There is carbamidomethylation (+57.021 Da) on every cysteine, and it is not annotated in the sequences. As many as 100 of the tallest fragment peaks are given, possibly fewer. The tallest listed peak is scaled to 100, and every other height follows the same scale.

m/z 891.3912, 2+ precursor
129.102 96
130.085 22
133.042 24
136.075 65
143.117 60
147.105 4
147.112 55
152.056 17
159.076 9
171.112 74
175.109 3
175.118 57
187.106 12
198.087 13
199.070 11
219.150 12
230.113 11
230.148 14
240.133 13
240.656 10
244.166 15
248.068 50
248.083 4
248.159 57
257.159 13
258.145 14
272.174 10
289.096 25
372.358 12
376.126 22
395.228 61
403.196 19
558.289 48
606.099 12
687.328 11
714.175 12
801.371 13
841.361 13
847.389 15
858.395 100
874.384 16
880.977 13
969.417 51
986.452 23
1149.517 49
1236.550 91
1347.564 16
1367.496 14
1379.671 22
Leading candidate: GLSCQSYQGNEYFTK, 99%
Calculated mass: 1780.7726 Da | Intensity explained: 76% | Bonds covered: 12 of 14 | Organism: Phaeodactylum tricornutum
What each peak is:
- 858.40: y7+
- 129.10: y1-H2O+
- 1236.55: y10+
- 171.11: b2+
- 136.08: imm Y
- 395.23: y3+
- 143.12: a2+
- 248.16: y2+
- 147.11: y1+
- 969.42: y8-NH3+
- 248.07: internal SC
- 1149.52: y9+
- 558.29: y4+
- 289.10: internal CQ
- 133.04: imm C(cam)
- 986.45: y8+
- 130.09: y1-NH3+
- 376.13: internal SCQ
- 1347.56: y11-NH3+
- 258.15: b3+
- 230.15: a3+
- 240.13: b3-H2O+
- 801.37: y6+
- 841.36: y7-NH3+
- 687.33: y5+

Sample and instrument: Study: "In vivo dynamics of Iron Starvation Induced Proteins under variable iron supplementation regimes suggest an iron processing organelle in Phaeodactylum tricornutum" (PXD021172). Sample from Phaeodactylum tricornutum. Sample conditions: material: cells. Proteolytic enzyme: trypsin. Recorded on Q Exactive Plus.